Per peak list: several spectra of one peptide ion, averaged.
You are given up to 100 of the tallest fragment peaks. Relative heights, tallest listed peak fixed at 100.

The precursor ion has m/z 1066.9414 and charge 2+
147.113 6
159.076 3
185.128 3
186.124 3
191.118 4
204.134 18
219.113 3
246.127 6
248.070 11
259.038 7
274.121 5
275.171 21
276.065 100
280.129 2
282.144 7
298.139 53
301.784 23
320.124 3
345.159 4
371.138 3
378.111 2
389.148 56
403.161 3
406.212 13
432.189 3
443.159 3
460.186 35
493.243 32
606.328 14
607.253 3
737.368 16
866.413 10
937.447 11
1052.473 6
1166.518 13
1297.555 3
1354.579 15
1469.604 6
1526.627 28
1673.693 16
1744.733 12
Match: DC(cam)IAFGDGMNDAEMLSMAGK
How sure: 99%
Modified residues: carbamidomethylation on C2; Molecular formula: C86H137N23O32S4; Cleavages seen: 18 of 19; Protein's organism: Escherichia coli
Peak annotations:
147.113 → y1
185.128 → internal IA
186.124 → y2-H2O
191.118 → internal AF-CO
204.134 → y2
219.113 → internal AF
246.127 → internal C(cam)I-CO
248.070 → a2
274.121 → internal C(cam)I
275.171 → y3
276.065 → b2
320.124 → internal FGD
345.159 → internal C(cam)IA
371.138 → b3-H2O
389.148 → b3
406.212 → y4
432.189 → a4
460.186 → b4
493.243 → y5
606.328 → y6
607.253 → b5
737.368 → y7
866.413 → y8
937.447 → y9
1052.473 → y10
1166.518 → y11
1297.555 → y12
1354.579 → y13
1469.604 → y14
1526.627 → y15
1673.693 → y16
1744.733 → y17

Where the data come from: Sampled organism(s): Escherichia coli. MS/MS fragmentation: HCD.